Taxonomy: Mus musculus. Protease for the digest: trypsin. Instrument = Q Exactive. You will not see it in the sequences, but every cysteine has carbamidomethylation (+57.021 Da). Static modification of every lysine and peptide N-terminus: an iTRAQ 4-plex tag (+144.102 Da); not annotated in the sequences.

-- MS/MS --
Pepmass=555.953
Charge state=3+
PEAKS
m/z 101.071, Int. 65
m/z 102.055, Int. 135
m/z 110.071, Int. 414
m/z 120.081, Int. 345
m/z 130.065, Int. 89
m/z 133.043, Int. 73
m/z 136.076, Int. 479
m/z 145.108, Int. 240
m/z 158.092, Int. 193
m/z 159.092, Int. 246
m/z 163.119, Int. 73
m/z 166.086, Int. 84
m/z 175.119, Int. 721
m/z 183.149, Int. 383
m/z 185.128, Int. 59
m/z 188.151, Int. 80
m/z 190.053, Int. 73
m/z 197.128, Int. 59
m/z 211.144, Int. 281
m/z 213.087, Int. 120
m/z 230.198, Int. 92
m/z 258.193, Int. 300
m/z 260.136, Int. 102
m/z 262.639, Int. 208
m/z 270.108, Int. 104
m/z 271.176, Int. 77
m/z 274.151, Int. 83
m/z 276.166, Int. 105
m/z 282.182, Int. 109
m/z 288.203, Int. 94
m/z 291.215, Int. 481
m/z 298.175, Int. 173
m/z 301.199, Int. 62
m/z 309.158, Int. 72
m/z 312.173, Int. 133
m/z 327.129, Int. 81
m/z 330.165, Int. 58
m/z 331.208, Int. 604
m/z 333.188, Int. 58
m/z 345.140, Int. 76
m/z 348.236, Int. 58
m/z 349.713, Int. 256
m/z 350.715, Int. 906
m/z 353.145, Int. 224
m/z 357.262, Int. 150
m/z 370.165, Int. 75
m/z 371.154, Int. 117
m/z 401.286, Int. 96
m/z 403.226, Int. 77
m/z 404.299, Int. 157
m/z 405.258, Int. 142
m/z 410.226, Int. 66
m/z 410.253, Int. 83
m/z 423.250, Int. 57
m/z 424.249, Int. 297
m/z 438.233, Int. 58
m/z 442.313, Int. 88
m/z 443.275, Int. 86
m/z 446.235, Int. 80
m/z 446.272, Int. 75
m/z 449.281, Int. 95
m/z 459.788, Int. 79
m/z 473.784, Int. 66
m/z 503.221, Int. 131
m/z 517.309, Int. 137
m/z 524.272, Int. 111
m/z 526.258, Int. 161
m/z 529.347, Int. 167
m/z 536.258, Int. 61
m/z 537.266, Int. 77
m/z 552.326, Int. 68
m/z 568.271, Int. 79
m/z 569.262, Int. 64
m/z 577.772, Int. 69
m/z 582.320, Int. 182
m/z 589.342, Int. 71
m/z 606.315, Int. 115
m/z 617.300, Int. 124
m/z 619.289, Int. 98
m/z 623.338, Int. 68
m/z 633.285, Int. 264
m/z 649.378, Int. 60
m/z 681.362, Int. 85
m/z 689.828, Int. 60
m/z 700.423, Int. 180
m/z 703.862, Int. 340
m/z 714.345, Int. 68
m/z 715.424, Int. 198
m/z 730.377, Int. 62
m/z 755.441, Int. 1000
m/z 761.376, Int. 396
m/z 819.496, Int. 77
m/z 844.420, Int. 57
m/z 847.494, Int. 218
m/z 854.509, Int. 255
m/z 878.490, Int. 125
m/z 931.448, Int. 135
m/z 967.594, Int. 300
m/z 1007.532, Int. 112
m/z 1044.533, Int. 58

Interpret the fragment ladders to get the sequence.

Converting the precursor at m/z 555.953 (3+) to neutral mass gives 1664.837 Da.

From a start of water plus a proton (19.018), the y ions read from the C-terminal end:
y1 175.119: +156.101 = R
y2 288.203: +113.084 = L/I
y3 401.286: +113.083 = L/I
y4 529.347: +128.061 = Q
y5 715.424: +186.077 = W
y6 878.490: +163.066 = Y
y7 1007.532: +129.042 = E
Interval from the last y ion to the full peptide (MH+): 658.31 = unidentified residues

b ions in order from the N-terminus, measured from a proton (1.007):
b1 260.136: +259.129 = D with the terminal +144.10
b 503.221: +243.085 = a gap that fits D + Q, or E + N, or G + W (order open)

Joining the ladders at b 503.221 and y 1007.532: 156.10 = R

Reading, N- to C-terminus: D[243.085]REYWQLLR (unresolved stretches are given as masses). Mass does not tell L from I, so L stands for either.

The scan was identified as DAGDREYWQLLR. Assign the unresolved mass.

243.085: AGD, 243.086 by calculation
Whole peptide: calculated 1664.839 Da, measured 1664.837.

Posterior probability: 99%
Explained peaks: 101.071 = Imm-Q | 102.055 = Imm-E | 136.076 = Imm-Y | 145.108 = intact tag | 158.092 = y1-NH3 | 159.092 = Imm-W | 175.119 = y1 | 260.136 = b1 | 271.176 = y2-NH3 | 288.203 = y2 | 330.165 = b5++ | 401.286 = y3 | 503.221 = b4 | 529.347 = y4 | 569.262 = b8++ | 582.320 = y8++ | 633.285 = b9++ | 689.828 = b10++ | 703.862 = y11++ | 715.424 = y5 | 878.490 = y6 | 1007.532 = y7